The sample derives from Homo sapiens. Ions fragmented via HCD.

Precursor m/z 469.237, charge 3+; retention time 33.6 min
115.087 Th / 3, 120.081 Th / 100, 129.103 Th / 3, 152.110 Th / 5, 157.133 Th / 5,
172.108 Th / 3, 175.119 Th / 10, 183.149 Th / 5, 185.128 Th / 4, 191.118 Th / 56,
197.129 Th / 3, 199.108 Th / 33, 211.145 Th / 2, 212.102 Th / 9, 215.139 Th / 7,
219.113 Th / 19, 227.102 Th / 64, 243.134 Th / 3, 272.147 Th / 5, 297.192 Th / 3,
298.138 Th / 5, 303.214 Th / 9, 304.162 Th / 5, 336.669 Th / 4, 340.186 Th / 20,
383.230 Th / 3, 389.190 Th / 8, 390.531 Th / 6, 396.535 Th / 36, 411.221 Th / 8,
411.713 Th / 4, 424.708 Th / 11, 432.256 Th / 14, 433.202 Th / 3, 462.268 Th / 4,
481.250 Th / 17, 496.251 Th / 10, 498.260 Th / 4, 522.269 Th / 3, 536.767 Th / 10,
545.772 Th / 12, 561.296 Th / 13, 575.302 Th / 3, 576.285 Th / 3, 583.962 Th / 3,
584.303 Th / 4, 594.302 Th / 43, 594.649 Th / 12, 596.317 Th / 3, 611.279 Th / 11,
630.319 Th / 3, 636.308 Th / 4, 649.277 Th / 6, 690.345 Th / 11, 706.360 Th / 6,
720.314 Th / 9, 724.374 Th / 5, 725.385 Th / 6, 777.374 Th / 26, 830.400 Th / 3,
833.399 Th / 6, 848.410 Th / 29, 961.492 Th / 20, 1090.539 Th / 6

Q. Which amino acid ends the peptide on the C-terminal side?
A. K, that is, lysine.

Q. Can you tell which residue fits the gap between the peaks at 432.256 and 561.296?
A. Observed difference: 129.040. Matching residue: glutamate (E). Residue mass: 129.043.

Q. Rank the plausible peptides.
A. FAPEIASEEERK, probability 99%

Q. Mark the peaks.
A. 303.214 (y2), 152.110 (y2++), 432.256 (y3), 561.296 (y4), 690.345 (y5), 777.374 (y6), 389.190 (y6++), 848.410 (y7), 424.708 (y7++), 961.492 (y8), 481.250 (y8++), 1090.539 (y9), 545.772 (y9++), 594.302 (y10++), 396.535 (y10+++), 219.113 (b2), 129.103 (y1-H2O), 272.147 (y4-H2O++), 336.669 (y5-H2O++), 830.400 (y7-H2O), 536.767 (y9-H2O++), 191.118 (a2), 157.133 (int(IA-CO)), 185.128 (int(IA)), 199.108 (int(PE-CO)), 215.139 (int(EI-CO)), 227.102 (int(PE)), 243.134 (int(EI)), 298.138 (int(APE)), 340.186 (int(PEI)), 411.221 (int(APEI)), 120.081 (F immonium)